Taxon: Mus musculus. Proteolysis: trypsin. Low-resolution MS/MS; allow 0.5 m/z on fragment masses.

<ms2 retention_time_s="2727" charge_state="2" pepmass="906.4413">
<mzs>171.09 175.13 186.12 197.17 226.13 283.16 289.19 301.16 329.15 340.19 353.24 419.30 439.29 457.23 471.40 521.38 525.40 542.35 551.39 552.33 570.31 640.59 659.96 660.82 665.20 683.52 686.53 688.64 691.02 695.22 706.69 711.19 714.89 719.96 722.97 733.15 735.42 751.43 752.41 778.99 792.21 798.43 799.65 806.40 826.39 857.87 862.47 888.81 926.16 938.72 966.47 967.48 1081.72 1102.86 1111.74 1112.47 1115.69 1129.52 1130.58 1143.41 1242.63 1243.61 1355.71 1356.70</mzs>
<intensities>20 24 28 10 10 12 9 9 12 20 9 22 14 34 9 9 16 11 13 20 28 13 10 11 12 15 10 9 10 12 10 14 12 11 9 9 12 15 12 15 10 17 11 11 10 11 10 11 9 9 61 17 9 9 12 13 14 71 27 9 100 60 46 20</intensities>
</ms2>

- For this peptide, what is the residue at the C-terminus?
  It is arginine (R).

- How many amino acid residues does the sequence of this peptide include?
  A total of 16 residues.

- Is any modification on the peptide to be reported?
  Yep: carbamidomethylation on C11.

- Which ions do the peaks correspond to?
  175.13 y1
289.19 y2-NH3
301.16 a4
329.15 b4
419.30 y3
439.29 b5-H2O
457.23 b5
542.35 a6
552.33 b6-H2O
570.31 b6
683.52 b7
751.43 y6
966.47 y8
967.48 y8 isotope
1112.47 y9-NH3
1129.52 y9
1130.58 y9 isotope
1242.63 y10
1243.61 y10 isotope
1355.71 y11
1356.70 y11 isotope

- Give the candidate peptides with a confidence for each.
  VGDGKILYSQC[Carbamidomethyl]GDLMR (99%)

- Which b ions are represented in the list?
  b4, b5, b6 and b7.